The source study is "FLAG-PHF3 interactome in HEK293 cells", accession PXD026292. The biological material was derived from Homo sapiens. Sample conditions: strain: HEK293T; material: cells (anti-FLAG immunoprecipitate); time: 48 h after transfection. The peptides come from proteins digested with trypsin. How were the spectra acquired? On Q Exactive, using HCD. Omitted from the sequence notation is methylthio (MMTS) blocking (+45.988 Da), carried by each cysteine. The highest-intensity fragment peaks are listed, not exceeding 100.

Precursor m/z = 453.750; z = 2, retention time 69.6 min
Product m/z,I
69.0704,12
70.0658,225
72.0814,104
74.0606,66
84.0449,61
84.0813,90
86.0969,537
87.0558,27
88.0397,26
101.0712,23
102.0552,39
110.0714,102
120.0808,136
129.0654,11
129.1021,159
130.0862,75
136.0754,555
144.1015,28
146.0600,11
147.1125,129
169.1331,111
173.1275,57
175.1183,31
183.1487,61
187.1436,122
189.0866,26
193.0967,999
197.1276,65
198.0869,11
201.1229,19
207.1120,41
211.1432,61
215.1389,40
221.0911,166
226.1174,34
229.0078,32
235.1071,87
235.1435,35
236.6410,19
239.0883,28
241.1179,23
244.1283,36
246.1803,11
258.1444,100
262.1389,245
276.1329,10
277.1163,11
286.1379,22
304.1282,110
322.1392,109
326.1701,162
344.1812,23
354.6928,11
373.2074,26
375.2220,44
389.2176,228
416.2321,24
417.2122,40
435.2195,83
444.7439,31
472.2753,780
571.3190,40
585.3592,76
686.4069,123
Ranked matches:
* GYTIPLDK: 0.99
PTMs: none
Theoretical neutral mass: 905.4858 Da
Share of listed intensity explained: 77%
Bond coverage: 6 of 7
Protein: SNW domain-containing protein 1 (SNW1, Q13573)
Protein's organism: Homo sapiens
Measured neutral mass: 905.485 Da
Order not fixed by the main ion series: G1-Y2
Explained peaks:
m/z 147.1125: y1+
m/z 262.1389: y2+
m/z 375.2220: y3+
m/z 472.2753: y4+
m/z 236.6410: y4++
m/z 585.3592: y5+
m/z 686.4069: y6+
m/z 221.0911: b2+
m/z 322.1392: b3+
m/z 435.2195: b4+
m/z 129.1021: y1-H2O+
m/z 130.0862: y1-NH3+
m/z 244.1283: y2-H2O+
m/z 416.2321: y7-H2O++
m/z 304.1282: b3-H2O+
m/z 417.2122: b4-H2O+
m/z 193.0967: a2+
m/z 444.7439: parent-H2O++
m/z 183.1487: IP-CO internal
m/z 187.1436: TI-CO internal
m/z 197.1276: TI-H2O internal
m/z 211.1432: IP internal
m/z 215.1389: TI internal
m/z 326.1701: PLD internal
m/z 70.0658: imm P
m/z 74.0606: imm T
m/z 84.0813: imm K-NH3
m/z 86.0969: imm L/I
m/z 88.0397: imm D
m/z 136.0754: imm Y